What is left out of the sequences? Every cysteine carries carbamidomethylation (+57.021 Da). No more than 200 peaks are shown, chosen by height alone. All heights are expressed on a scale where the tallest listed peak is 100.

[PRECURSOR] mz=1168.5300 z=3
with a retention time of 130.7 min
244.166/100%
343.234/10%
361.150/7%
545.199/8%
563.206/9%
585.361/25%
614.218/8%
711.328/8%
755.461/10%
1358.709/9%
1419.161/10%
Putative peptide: SNSGSFSGCESTSFESALSSHCTNAGVAVLEVPK (60%)
Observed mass: 3502.568 Da
Matched peaks: 244.166 -> y2, 585.361 -> y5, 755.461 -> y7, 343.234 -> y3, 1419.161 -> y27²⁺, 563.206 -> b6-NH3

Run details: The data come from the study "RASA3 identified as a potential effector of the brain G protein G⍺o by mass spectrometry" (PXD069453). The biological source of the sample is Mus musculus. Recorded for this sample: material: whole brain lysate immunoprecipitate; treatment: control IgG IP; extract: gel plug in-gel tryptic digest. Digestion protease: trypsin. Acquisition instrument: Q Exactive Plus.